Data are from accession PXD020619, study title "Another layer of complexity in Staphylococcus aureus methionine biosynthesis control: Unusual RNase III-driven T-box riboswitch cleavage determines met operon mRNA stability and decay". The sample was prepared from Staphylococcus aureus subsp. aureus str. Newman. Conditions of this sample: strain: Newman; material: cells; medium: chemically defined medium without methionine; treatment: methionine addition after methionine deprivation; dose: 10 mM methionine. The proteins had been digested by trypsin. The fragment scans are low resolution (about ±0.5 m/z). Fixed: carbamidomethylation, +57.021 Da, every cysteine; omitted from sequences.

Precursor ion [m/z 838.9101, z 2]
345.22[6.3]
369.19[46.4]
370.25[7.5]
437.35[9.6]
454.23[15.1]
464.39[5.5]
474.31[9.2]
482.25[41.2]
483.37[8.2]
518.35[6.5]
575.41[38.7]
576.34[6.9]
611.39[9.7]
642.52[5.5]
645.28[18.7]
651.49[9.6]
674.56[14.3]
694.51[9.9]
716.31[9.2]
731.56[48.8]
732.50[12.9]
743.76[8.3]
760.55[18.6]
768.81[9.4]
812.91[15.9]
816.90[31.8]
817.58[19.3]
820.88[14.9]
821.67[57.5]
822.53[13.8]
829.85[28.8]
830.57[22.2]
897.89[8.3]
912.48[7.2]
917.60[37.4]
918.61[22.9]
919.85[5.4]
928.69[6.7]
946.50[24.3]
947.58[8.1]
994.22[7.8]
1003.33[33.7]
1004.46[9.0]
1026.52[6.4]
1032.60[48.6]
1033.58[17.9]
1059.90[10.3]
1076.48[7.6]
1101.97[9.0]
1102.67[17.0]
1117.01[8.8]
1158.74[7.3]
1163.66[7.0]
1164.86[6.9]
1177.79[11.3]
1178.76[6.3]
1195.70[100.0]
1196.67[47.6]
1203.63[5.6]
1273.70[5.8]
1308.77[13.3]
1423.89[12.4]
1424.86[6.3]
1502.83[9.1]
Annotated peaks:
ion	m/z
y_3	345.22
b_3	369.19
b_3 isotope	370.25
a_4	454.23
b_4-H2O	464.39
y_4	474.31
b_4	482.25
b_4 isotope	483.37
y_5	575.41
y_5 isotope	576.34
b_5	645.28
y_6	674.56
y_7	731.56
b_6	760.55
b_7	817.58
precursor-H2O++	829.85
y_9	917.60
y_9 isotope	918.61
b_8-H2O	928.69
b_8	946.50
b_8 isotope	947.58
b_9	1003.33
b_9 isotope	1004.46
y_10	1032.60
y_10 isotope	1033.58
b_10	1102.67
y_11	1195.70
y_11 isotope	1196.67
b_11	1203.63
y_12	1308.77
y_13	1423.89
y_13 isotope	1424.86
b_14	1502.83
Matches:
  (+26.02)-INDIYDGEGVTEAVR (0.90)
PTMs: an acetaldehyde adduct on the N-terminus
Calculated monoisotopic mass: 1675.8053 Da
Share of listed intensity explained: 68%
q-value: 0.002
Species: Staphylococcus aureus
Measured neutral mass: 1675.806 Da
Order not shown by the fragments: I1-N2, A13-V14